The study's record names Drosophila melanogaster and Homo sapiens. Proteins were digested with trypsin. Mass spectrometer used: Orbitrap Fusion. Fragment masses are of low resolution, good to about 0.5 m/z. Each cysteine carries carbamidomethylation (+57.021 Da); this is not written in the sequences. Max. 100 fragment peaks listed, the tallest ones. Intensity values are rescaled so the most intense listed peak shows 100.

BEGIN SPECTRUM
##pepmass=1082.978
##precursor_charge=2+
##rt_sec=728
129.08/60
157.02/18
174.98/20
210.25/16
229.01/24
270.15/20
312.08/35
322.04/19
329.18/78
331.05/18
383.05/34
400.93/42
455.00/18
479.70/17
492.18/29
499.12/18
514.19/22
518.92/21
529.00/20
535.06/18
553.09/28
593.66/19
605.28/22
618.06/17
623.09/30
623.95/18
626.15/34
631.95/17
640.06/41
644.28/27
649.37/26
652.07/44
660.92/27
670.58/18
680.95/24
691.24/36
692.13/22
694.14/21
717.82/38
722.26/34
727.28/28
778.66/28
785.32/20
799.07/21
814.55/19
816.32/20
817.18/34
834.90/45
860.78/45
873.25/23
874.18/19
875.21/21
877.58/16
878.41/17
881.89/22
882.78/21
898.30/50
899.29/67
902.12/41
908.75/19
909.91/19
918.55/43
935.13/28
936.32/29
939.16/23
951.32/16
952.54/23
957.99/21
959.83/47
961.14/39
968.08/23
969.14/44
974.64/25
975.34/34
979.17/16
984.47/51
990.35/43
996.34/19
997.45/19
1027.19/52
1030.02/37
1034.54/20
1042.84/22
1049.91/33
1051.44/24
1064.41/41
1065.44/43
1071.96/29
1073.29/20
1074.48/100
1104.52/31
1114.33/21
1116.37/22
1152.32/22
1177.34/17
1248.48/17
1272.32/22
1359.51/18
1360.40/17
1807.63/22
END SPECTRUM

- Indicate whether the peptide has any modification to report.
  No reportable modification.

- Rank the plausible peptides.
  #1 NNTALEYSGTSGASGDSSHPGR 99%

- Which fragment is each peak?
  174.98 -> y1 | 229.01 -> b2 | 329.18 -> y3 | 383.05 -> b4-H2O | 400.93 -> b4 | 514.19 -> b5 or y11 2+ | 535.06 -> y5-H2O | 553.09 -> y5 | 623.09 -> y6-NH3 | 626.15 -> b6-NH3 | 640.06 -> y6 | 875.21 -> b8-H2O | 899.29 -> y9 | 918.55 -> y19 2+ or b19 2+ | 969.14 -> y20 2+ | 1027.19 -> y11 | 1051.44 -> b10 | 1114.33 -> y12 | 1177.34 -> b12-H2O | 1248.48 -> b13-H2O | 1272.32 -> y14 | 1359.51 -> y15 | 1360.40 -> y15 iso1

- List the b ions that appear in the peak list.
  b2, b4 and b10.

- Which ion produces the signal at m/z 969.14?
  That's y20 2+ at m/z 969.14, in other words the last 20 residues (TALEYSGTSGASGDSSHPGR), charge 2+.

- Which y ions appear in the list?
  y1, y3, y5, y6, y9, y11, y12, y14, y15 and y20.